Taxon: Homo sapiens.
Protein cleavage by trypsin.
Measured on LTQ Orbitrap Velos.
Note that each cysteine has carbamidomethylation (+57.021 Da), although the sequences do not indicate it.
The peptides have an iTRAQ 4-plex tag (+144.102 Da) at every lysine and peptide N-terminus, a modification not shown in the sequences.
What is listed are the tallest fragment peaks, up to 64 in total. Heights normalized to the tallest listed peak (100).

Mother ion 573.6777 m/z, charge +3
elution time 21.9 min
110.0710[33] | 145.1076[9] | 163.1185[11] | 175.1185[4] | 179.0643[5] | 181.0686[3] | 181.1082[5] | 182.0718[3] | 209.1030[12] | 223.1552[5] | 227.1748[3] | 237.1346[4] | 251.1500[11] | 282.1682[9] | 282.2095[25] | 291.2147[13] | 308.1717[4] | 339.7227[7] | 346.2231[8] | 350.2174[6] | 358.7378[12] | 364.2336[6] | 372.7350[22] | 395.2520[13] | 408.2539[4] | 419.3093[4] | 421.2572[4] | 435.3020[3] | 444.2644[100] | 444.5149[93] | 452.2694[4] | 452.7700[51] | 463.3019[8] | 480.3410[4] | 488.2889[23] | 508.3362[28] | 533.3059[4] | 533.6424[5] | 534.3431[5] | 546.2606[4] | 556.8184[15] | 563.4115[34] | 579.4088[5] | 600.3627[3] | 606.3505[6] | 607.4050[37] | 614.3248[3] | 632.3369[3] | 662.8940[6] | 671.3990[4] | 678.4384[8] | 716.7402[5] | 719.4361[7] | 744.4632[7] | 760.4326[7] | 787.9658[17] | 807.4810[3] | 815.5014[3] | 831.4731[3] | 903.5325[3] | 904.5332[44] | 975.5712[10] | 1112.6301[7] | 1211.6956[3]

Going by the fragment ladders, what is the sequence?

The precursor sits at m/z 573.6777 with charge 3+, so the neutral mass is 1718.011 Da.

y ions: C-terminus first, starting mass water plus a proton (19.018):
y1 291.2147: +272.1969 = K(+144.10)
y2 563.4115: +272.1968 = K(+144.10)
y3 678.4384: +115.0269 = D
y4 807.4810: +129.0426 = E
y5 904.5332: +97.0522 = P
y6 975.5712: +71.0380 = A
y7 1112.6301: +137.0589 = H
y8 1211.6956: +99.0655 = V
Subtract the last y ion from the whole peptide (MH+): 507.32 = an unresolved gap

b ions: N-terminus first, starting mass one proton (1.007):
b1 282.1682: +281.1609 = H with the terminal +144.10
b2 395.2520: +113.0838 = L/I
b3 508.3362: +113.0842 = L/I
b4 607.4050: +99.0688 = V
b5 744.4632: +137.0582 = H
b6 815.5014: +71.0382 = A

So the match is HLLVHAPEDKK, and its mass works out to 1718.020 Da. The ladders do not distinguish L from I.

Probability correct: 90%
Labelled peaks:
m/z 110.0710: imm(H)
m/z 145.1076: cleaved tag
m/z 181.1082: HA-CO internal
m/z 209.1030: HA internal
m/z 227.1748: LL internal
m/z 237.1346: VH internal
m/z 282.1682: b1
m/z 282.2095: y2²⁺
m/z 291.2147: y1
m/z 308.1717: VHA internal
m/z 339.7227: y3²⁺
m/z 350.2174: LVH internal
m/z 372.7350: b5²⁺
m/z 395.2520: b2
m/z 408.2539: b6²⁺
m/z 421.2572: LVHA internal
m/z 452.7700: y5²⁺
m/z 463.3019: LLVH internal
m/z 480.3410: a3
m/z 488.2889: y6²⁺
m/z 508.3362: b3
m/z 556.8184: y7²⁺
m/z 563.4115: y2
m/z 579.4088: a4
m/z 606.3505: y8²⁺
m/z 607.4050: b4
m/z 614.3248: PEDK internal
m/z 662.8940: y9²⁺
m/z 678.4384: y3
m/z 719.4361: y10²⁺
m/z 744.4632: b5
m/z 807.4810: y4
m/z 815.5014: b6
m/z 904.5332: y5
m/z 975.5712: y6
m/z 1112.6301: y7
m/z 1211.6956: y8